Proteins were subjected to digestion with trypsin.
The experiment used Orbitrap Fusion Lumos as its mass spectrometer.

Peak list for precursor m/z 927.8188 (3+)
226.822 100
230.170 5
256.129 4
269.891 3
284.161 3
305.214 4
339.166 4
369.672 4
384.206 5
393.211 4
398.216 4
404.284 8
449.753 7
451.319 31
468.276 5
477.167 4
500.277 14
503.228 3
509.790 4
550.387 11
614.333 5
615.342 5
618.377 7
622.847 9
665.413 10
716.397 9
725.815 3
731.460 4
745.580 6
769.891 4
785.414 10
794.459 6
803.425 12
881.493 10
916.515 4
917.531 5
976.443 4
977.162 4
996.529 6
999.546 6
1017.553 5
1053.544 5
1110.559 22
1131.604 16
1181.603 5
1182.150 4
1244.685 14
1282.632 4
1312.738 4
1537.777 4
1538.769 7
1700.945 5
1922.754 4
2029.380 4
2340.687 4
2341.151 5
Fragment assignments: 451.319 y1, 550.387 y2, 665.413 y3, 794.459 y4, 881.493 y5, 996.529 y6, 1053.544 y7, 1110.559 y8, 1181.603 y9, 1282.632 y10, 1537.777 y13, 468.276 b1, 615.342 b2, 716.397 b3, 803.425 b4, 916.515 b5, 1017.553 b6, 1131.604 b7, 1244.685 b8, 785.414 b4-H2O, 999.546 b6-H2O, 256.129 int PAS, 305.214 tag ion, 1538.769 y13 13C
Top hit: [+304.2071]-YFTSLTNLPASTAGGN[+0.9840]SEDVK[+304.2071] (confidence 98%)
Modifications: a TMTpro tag on the N-terminus, deamidation on N16 and a TMTpro tag on K21
Formula: C110[13C]14H195N25[15N]4O42
Precursor error: -0.7 ppm
Explained intensity: 46%
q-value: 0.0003
Protein: Uncharacterized protein (Bd0498, Q6MQH0)
Protein positions: 450-470
Taxon: Bdellovibrio bacteriovorus